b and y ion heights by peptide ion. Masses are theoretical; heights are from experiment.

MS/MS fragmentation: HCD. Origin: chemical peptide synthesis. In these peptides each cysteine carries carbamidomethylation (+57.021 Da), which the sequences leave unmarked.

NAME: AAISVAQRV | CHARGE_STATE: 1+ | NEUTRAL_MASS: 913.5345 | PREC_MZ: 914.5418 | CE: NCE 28
# m/z,I,assignment
274.187,200,y2
343.198,267,b4
442.266,333,b5
473.283,133,y4
513.303,267,b6
572.352,133,y5
659.383,133,y6
797.463,1000,b8
//

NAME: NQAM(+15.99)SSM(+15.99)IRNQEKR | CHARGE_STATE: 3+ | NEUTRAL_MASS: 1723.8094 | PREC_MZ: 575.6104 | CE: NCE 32
# m/z,I,assignment
175.119,134,y1
243.109,423,b2
303.214,196,y2
314.146,134,b3
461.181,31,b4
472.275,31,y7^2
545.793,21,y8^2
560.315,21,y4
589.309,113,y9^2
632.825,381,y10^2
706.343,454,y11^2
741.861,1000,y12^2
805.891,31,y13^2
//

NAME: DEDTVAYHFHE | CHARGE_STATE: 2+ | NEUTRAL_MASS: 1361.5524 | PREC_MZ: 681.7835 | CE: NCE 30
# m/z,I,assignment
245.077,480,b2
285.119,260,y2
360.104,320,b3
402.177,30,y6^2
432.188,270,y3
451.711,70,y7^2
461.151,510,b4
502.235,90,y8^2
559.749,150,y9^2
569.247,280,y4
631.257,60,b6
732.310,410,y5
803.347,1000,y6
902.416,390,y7
1003.463,190,y8
1118.490,240,y9
//

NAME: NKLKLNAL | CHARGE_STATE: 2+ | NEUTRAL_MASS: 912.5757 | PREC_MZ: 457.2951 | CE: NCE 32
# m/z,I,assignment
132.102,720,y1
203.139,420,y2
243.145,380,b2
299.208,30,b5^2
317.182,60,y3
356.229,490,b3
400.274,250,y7^2
430.266,110,y4
484.324,50,b4
558.361,540,y5
597.408,160,b5
671.445,1000,y6
711.451,110,b6
782.488,170,b7
799.540,70,y7
//